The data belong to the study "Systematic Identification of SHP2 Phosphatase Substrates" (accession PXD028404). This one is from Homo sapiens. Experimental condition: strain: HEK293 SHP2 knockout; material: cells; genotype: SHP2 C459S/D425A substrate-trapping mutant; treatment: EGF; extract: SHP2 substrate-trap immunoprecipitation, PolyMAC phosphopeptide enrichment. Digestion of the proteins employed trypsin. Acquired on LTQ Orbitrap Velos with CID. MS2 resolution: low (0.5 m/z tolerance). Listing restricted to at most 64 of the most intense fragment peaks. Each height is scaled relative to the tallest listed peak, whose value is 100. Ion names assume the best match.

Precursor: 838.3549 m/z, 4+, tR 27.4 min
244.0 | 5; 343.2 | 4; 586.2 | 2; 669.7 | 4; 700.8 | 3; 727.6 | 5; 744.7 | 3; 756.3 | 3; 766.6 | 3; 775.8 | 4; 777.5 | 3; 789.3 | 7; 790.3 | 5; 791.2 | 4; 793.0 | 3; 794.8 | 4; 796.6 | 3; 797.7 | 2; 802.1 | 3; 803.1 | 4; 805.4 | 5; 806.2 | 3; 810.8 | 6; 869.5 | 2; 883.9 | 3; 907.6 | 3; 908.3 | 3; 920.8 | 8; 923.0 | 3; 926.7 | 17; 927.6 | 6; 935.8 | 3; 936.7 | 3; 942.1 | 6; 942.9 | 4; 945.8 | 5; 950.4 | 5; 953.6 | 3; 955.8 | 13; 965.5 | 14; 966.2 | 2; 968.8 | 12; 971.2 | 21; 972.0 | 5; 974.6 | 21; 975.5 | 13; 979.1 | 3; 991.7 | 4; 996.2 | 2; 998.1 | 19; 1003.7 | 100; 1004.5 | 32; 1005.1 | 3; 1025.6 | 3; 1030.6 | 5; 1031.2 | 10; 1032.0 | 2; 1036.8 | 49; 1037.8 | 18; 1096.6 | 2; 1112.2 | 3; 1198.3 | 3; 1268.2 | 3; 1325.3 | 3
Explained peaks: {"y8-NH3": 869.5, "y24-H2O+++ or y24-NH3+++": 920.8, "y24+++": 926.7, "y25+++": 955.8, "y26+++": 974.6, "y27+++": 1003.7, "y9-NH3": 1025.6, "y28+++": 1036.8, "y21++": 1268.2, "y22++": 1325.3}
Possible sequences: {"DQVSGSGANNTEWDTGY[Phospho]DSDERRDAPSVNK": "moderate"}
Neutral mass: 3349.390 Da